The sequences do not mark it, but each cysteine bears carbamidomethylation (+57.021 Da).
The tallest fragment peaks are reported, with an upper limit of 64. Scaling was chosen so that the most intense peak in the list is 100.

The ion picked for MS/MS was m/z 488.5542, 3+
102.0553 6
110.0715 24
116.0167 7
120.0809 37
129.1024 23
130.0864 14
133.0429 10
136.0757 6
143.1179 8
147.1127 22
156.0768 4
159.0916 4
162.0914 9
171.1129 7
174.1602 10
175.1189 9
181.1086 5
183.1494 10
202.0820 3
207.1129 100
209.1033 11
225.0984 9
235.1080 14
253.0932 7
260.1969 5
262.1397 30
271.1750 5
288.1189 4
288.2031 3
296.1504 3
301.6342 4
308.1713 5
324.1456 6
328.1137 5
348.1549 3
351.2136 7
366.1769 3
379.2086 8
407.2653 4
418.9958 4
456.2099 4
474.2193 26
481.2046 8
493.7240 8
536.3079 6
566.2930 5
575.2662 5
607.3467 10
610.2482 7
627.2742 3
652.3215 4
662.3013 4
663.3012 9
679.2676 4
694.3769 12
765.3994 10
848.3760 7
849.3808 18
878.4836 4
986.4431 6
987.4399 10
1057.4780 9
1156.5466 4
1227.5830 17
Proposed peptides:
#1 N[Deamidated]HIDECSAEFLK [possible, 50%]
#2 N[Deamidated]HIDECSAEFIK [possible, 50%]
Annotated peaks under the best match: 102.0553 -> E immonium, 110.0715 -> H immonium, 120.0809 -> F immonium, 129.1024 -> y1-H2O, 130.0864 -> y1-NH3, 133.0429 -> C(cam) immonium, 147.1127 -> y1, 225.0984 -> a2, 253.0932 -> b2, 260.1969 -> y2, 288.1189 -> internal SAE, 348.1549 -> internal AEF, 366.1769 -> b3, 407.2653 -> y3, 481.2046 -> b4, 536.3079 -> y4, 607.3467 -> y5, 610.2482 -> b5, 694.3769 -> y6

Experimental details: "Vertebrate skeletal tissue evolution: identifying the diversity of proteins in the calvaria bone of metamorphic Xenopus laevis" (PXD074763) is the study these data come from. organism=Xenopus laevis. The proteins were cleaved with trypsin. Spectra from Q Exactive HF-X. Fragment peaks have been charge-reduced to 1+ wherever their charge could be determined.